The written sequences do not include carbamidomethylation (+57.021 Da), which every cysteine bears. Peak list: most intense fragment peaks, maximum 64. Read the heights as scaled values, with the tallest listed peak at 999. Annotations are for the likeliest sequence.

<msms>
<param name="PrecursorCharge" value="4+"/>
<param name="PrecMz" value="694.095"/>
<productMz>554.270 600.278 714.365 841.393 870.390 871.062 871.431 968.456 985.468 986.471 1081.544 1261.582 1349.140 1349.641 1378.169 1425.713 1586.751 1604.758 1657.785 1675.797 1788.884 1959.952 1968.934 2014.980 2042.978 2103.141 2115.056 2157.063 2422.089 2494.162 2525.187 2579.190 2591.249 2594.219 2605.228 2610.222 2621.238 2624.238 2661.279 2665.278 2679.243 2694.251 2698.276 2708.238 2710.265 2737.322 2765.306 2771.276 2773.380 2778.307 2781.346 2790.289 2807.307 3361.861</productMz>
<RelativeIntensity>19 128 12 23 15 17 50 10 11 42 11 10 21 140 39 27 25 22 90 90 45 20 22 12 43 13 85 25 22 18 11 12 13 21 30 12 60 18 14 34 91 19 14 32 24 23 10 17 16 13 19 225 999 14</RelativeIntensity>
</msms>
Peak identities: y5 (600.278); y8 (871.431); y9 (985.468); b12 (1349.641); b15 (1604.758); b16 (1675.797); b17 (1788.884); b19 (1959.952); y9-NH3 (968.456); y10-NH3 (1081.544); b15-H2O (1586.751); b16-H2O (1657.785); b20-H2O (2042.978); b21-NH3 (2157.063); b25-NH3 (2591.249)
ID: LHMAQHYQSGPVPGTAINGTLPLSHM[Oxidation]
ID confidence: highly likely
Competing matches: n/a
Chemical formula: C121H189N35O36S2
Calculated monoisotopic mass: 2772.3476 Da
Cleavages seen: 7 of 25
Source protein: SRY (sex determining region Y)-box 2 (Sox2, Q60I23)
Residues: 294-319
Species: Mus musculus
Neutral mass: 2772.351 Da
Order not shown by the fragments: L1-V12, P13-T15, T20-L21, P22-M26

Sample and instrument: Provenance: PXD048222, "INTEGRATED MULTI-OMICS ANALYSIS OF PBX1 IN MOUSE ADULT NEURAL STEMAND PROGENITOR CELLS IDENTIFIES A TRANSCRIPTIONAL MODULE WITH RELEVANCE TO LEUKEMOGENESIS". The sample material stems from Mus musculus. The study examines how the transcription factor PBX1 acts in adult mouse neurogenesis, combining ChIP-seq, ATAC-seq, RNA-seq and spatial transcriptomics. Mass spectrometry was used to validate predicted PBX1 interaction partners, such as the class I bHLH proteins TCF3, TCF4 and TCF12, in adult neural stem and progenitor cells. The protein sample was treated with trypsin for digestion. The data come from timsTOF Pro 2. Processing: isotope clusters collapsed and converted to charge 1; other peaks left as measured.